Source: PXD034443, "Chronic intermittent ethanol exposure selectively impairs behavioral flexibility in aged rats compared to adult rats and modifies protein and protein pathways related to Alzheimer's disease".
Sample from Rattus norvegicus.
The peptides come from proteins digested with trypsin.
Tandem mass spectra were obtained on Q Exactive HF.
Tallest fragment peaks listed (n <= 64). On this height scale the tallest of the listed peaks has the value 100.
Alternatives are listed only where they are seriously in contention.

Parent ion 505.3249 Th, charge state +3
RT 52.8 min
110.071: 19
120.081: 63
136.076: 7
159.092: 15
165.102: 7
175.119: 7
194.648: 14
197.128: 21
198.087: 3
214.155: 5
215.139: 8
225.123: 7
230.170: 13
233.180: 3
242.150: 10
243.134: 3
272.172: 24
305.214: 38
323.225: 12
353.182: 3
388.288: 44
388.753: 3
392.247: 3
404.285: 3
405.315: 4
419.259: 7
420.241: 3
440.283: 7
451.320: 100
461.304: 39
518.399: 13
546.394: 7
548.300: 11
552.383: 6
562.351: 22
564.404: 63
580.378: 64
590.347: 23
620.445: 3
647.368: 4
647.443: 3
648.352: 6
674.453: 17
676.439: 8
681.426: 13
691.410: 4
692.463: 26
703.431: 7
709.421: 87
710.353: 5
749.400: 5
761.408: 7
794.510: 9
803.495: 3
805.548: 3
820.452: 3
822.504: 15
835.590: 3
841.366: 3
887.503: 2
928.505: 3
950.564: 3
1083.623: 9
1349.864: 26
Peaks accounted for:
  451.320 y1
  709.421 b3
  580.378 b2
  120.081 imm. F
  564.404 y2
  305.214 whole tag
  1349.864 y6-NH3
  692.463 y3
  562.351 K[TMTpro]E internal
  674.453 y3-H2O
  822.504 b4
  681.426 a3
  242.150 LQ internal
  794.510 a4
  215.139 EL-CO internal
  225.123 EL-H2O internal
  546.394 y2-H2O
  552.383 a2
  214.155 LQ-CO internal
  691.410 b3-H2O
  950.564 b5
  805.548 y4
  803.495 K[TMTpro]ELQ internal
  243.134 EL internal
Rank 1: FK[TMTpro]ELQIK[TMTpro] - secure, 98%
PTMs: a TMTpro tag on K2 and a TMTpro tag on K7 | Mass error: +0.2 ppm | Observed mass: 1512.953 Da